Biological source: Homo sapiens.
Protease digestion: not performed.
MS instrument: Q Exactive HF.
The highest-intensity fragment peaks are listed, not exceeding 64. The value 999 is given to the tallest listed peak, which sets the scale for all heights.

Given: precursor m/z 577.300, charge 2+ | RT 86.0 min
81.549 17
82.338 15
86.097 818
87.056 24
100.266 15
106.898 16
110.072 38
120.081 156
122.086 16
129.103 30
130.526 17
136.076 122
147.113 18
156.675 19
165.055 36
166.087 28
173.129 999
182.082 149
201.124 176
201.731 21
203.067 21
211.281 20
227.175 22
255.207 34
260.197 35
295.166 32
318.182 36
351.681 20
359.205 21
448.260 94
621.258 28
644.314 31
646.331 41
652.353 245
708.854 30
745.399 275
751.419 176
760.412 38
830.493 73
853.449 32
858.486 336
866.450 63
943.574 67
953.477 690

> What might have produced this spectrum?
SISDVGFGMLK
Chance of being right: 99%

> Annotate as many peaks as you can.
a2+: 173.129
Imm-L/I: 86.097
y9+: 953.477
y6+: 652.353
b2+: 201.124
y7+: 751.419
Imm-F: 120.081
y4+: 448.260
y8+: 866.450
y2+: 260.197
y1-H2O+: 129.103
int(SD): 203.067
y1+: 147.113

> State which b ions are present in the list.
b2.

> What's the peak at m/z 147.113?
The annotation at m/z 147.113 is y1+, which stands for the last residue (K), charge 1+.

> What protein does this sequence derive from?
Alkyldihydroxyacetonephosphate synthase, peroxisomal (AGPS, O00116), residues 630 to 640.